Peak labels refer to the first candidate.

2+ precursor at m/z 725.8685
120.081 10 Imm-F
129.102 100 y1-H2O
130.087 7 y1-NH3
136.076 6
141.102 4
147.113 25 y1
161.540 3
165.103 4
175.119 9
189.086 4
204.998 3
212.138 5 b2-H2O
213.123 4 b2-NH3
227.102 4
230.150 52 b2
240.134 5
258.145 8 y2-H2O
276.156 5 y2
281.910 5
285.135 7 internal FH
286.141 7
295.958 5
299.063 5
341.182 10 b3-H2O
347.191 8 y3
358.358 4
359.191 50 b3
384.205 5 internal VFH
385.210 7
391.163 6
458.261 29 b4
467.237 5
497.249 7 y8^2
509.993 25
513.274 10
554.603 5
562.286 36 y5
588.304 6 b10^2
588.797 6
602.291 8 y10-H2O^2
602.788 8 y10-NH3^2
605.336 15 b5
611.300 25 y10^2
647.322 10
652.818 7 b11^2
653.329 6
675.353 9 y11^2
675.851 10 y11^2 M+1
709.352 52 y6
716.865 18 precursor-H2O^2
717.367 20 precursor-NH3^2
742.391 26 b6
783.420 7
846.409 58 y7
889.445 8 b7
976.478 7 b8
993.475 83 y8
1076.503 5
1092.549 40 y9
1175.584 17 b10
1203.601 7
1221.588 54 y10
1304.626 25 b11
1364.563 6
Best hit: TKEVFHFSQAEK
Estimated confidence: 0.99
Alternative assignments: none
Mods: none; Chemical formula: C66H99N17O20; Theoretical neutral mass: 1449.7252 Da; Species: Homo sapiens; Order not shown by the fragments: none

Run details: Taxon: Homo sapiens. Digestion was done with trypsin. Spectra were acquired by HCD fragmentation.